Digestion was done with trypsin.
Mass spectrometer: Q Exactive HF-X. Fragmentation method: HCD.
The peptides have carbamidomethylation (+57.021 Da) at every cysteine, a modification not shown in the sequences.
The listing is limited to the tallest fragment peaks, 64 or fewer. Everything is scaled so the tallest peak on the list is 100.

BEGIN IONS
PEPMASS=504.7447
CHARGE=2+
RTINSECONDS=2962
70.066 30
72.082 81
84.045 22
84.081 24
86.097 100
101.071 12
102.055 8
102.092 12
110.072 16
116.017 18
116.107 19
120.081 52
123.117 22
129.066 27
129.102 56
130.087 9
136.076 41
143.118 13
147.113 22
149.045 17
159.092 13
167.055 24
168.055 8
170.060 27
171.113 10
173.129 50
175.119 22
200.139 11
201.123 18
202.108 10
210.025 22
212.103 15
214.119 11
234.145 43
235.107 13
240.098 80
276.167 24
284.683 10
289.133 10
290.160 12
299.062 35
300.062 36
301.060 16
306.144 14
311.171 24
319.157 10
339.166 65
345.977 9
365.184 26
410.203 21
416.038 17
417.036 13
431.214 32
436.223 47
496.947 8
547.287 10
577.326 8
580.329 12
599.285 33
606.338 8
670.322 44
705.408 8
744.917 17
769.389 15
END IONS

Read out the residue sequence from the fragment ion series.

The 2+ precursor ion, m/z 504.7447, has neutral mass 1007.475 Da.

Starting from water plus a proton (19.018), the y series reads from the C-terminus:
y1 147.113: +128.095 = K
y2 234.145: +87.032 = S
y3 365.184: +131.039 = M
y4 436.223: +71.039 = A
y5 599.285: +163.062 = Y
y6 670.322: +71.037 = A
y7 769.389: +99.067 = V
Remainder from the last y ion to MH+: 239.09 = a gap, not read here

b series from the N-terminal end, starting value H+ (1.007):
b(n) 240.098: +239.091 = a gap, not read here
b(n) 339.166: +99.068 = V
b(n) 410.203: +71.037 = A

Partial sequence: {239.091}VAYAMSK.

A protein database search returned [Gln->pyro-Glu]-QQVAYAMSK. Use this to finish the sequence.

239.091 = [Gln->pyro-Glu]-QQ (calculated 239.091)
Whole peptide: calculated 1007.475 Da, measured 1007.475.

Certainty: almost certain
Peak labels: Imm-V 72.082 | b_2 240.098 | b_3 339.166 | y_1-H2O 129.102 | y_4 436.223 | y_6 670.322 | y_2 234.145 | Imm-Y 136.076 | y_5 599.285 | y_3 365.184 | a_3 311.171 | Imm-K-NH3 84.081 | y_1 147.113 | a_1 84.045 | b_4 410.203 | a_2 212.103 | y_7 769.389 | int AYA 306.144 | Imm-Q 101.071 | y_1-NH3 130.087